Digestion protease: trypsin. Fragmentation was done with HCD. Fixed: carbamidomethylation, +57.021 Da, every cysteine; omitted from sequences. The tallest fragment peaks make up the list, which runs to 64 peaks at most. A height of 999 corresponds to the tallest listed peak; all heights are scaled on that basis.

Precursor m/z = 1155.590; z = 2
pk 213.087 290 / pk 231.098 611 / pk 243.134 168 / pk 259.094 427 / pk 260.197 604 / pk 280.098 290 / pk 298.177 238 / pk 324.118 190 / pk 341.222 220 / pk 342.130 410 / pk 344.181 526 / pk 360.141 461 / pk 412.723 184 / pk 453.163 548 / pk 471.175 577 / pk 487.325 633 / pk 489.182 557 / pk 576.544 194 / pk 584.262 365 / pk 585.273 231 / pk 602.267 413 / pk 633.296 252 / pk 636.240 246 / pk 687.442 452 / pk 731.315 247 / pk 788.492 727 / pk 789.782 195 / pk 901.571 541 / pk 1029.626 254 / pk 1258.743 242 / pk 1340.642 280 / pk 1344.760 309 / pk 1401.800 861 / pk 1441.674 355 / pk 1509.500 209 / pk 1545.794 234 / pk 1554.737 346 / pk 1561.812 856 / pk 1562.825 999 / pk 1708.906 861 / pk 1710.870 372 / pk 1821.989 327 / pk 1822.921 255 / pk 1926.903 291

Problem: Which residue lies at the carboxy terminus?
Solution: Lysine [K].

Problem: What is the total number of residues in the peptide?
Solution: Its length is 20 residues.

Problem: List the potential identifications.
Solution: EETELFCGSDLQITSINILK - 0.99

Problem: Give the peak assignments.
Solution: 260.197 is y2, 487.325 is y4, 687.442 is y6, 788.492 is y7, 901.571 is y8, 1029.626 is y9, 1344.760 is y12, 1401.800 is y13, 1561.812 is y14, 1708.906 is y15, 1821.989 is y16, 259.094 is b2, 360.141 is b3, 489.182 is b4, 602.267 is b5, 342.130 is b3-H2O, 471.175 is b4-H2O, 584.262 is b5-H2O, 731.315 is b6-H2O, 231.098 is a2, 243.134 is EL internal, 341.222 is INI internal, 344.181 is TEL internal, 1562.825 is y14 iso1